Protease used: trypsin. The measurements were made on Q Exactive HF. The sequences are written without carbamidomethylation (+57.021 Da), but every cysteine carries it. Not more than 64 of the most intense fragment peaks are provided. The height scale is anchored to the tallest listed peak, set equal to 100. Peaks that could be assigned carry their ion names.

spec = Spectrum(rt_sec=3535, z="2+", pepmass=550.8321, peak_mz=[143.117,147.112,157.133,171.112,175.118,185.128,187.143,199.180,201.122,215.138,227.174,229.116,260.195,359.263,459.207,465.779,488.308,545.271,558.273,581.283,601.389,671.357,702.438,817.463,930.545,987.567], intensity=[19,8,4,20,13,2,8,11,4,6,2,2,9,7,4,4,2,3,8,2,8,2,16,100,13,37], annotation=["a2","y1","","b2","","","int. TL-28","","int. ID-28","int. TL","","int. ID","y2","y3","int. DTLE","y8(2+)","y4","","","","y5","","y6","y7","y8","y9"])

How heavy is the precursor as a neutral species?
Subtract 1.00728 from the m/z and multiply the result by 2: 1099.650 Da.

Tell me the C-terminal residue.
Lysine (K)

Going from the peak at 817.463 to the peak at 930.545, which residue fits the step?
They sit 113.082 apart, and that matches leucine or isoleucine (L/I) (residue mass 113.084).

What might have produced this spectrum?
1. IGIDTLEVLK - 0.99

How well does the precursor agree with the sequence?
The computed m/z is 550.8317; the error is therefore +0.7 ppm.

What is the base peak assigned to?
m/z 817.463 is labelled y7, which refers to the last 7 residues (DTLEVLK), charge 1+.